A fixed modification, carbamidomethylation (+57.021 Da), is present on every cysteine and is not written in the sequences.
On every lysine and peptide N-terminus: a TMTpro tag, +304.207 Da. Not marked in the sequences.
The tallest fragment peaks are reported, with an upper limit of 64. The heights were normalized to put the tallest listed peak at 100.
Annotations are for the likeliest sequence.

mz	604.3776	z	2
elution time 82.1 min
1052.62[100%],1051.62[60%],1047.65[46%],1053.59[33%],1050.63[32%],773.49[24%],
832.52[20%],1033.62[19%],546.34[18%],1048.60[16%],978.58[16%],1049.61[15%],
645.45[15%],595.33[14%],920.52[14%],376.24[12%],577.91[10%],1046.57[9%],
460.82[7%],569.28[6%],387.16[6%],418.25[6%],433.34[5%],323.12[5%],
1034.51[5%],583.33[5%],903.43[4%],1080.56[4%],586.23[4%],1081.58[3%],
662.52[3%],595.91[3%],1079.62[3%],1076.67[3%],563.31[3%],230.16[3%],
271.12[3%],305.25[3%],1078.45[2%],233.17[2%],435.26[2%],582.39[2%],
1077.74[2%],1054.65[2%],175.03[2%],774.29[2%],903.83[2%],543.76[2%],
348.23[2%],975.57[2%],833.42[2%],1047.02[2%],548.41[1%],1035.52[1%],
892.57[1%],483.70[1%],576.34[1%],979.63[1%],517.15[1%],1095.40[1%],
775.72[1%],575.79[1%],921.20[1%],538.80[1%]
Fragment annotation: y3 = 435.26, y4 = 563.31, y5 = 662.52, y7 = 832.52, b1 = 376.24, b2 = 433.34, b3 = 546.34, b4 = 645.45, b5 = 773.49, b6 = 920.52, b7 = 1033.62, y2-NH3 = 271.12, y3-NH3 = 418.25, b6-NH3 = 903.43, parent-H2O++ = 595.33, b5 iso1 = 774.29, y7 iso1 = 833.42, b7 iso1 = 1034.51
Assignment: AGLVQFLR
Confidence in the match: 0.99
Calculated monoisotopic mass: 1206.7409 Da
Bonds covered: 7 of 7
Protein: 3-oxoacyl-[acyl-carrier protein] reductase (KY5_0938c, A0A291Q384)
Precursor neutral mass: 1206.741 Da

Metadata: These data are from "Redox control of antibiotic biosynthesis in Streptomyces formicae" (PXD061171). The sample was sourced from Streptomyces formicae. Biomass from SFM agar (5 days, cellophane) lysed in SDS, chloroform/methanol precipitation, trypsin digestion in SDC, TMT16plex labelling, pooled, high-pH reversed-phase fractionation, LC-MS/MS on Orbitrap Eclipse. The sample was digested using trypsin. MS/MS on Orbitrap Eclipse, fragmentation by CID. The fragment scans are low resolution (about ±0.5 m/z).